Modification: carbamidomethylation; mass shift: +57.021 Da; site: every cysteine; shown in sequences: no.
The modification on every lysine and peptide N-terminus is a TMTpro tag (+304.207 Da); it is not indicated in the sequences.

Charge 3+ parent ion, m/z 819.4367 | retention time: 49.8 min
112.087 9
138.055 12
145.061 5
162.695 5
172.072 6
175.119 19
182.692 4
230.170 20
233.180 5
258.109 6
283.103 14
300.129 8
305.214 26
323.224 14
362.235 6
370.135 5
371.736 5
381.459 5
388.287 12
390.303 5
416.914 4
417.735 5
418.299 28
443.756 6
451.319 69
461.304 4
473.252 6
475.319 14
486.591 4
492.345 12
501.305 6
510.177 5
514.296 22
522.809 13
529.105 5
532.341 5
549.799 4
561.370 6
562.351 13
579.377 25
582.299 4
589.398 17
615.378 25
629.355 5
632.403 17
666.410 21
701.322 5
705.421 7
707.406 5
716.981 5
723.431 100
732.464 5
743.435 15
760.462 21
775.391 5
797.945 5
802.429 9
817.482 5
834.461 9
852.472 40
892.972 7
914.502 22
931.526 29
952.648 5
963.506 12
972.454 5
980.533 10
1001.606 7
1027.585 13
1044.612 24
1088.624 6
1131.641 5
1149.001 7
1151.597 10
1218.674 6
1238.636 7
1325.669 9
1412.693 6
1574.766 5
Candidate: LGR(+0.98)QGNLSSSGNQEGSQK [0.50] / LGRQ(+0.98)GNLSSSGNQEGSQK [0.45]
Localization is not certain.
Protein match: Filaggrin-2 (FLG2, Q5D862)
Residues: 162-179
Protein's organism: Homo sapiens
Observed mass: 2455.288 Da
Peaks accounted for (best match):
145.06  SG internal
172.07  GN internal
258.11  QE internal
300.13  QGN internal
305.21  whole tag
390.30  a1
417.74  y5-H2O^2+
418.30  b1
451.32  y1
475.32  b2
514.30  b7-NH3^2+
522.81  b7^2+
561.37  y2-H2O
562.35  y2-NH3
579.38  y2
615.38  b3-NH3
632.40  b3
666.41  y3
705.42  y4-H2O
723.43  y4
732.46  a4
743.44  b4-NH3
760.46  b4
817.48  b5
834.46  y5-H2O
852.47  y5
914.50  b6-NH3
931.53  b6
963.51  y6-NH3
980.53  y6
1027.59  b7-NH3
1044.61  b7
1131.64  b8
1151.60  y8
1218.67  b9
1238.64  y9
1325.67  y10
1412.69  y11

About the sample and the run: Sample from Homo sapiens. Protease: trypsin. Acquisition: HCD on Orbitrap Exploris 480.